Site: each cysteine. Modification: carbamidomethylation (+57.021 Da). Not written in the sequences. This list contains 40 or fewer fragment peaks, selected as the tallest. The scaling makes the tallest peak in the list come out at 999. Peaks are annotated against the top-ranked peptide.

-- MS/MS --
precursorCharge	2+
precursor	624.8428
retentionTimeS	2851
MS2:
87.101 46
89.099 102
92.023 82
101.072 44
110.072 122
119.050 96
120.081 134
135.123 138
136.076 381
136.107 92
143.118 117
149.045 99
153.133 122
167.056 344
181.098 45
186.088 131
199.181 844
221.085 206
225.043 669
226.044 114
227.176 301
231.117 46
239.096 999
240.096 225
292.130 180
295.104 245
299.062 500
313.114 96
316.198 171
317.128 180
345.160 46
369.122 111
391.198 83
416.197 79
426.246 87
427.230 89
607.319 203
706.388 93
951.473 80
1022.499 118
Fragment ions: 153.133 = y1 +K(+6) | 316.198 = y2 +Y | 607.319 = y4 +YQ | 706.388 = y5 +V | 951.473 = y7 +NM | 227.176 = b2 +LL | 135.123 = y1-H2O | 136.107 = y1-NH3 | 426.246 = y3-H2O | 427.230 = y3-NH3 | 199.181 = a2 | 317.128 = internal ANM | 345.160 = internal NMV | 391.198 = internal VYQ | 416.197 = internal ANMV | 101.072 = imm Q | 136.076 = imm Y
Shortlist:
1. LLANMVYQYK(+6) (confident, 99%)
Modified residues: a heavy SILAC label on K10; Calculated mass: 1247.6680 Da; Mass error: +2.5 ppm; Source protein: Proteasome subunit beta type-5 (Psmb5, O55234); Protein positions: 141-150; Precursor neutral mass: 1247.671 Da; Order taken from the database: N4-M5, Y7-Q8

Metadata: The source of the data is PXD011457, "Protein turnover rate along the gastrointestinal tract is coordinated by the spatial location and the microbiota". The sample is from Mus musculus. Enzyme used for proteolysis: trypsin. Fragmentation used: HCD.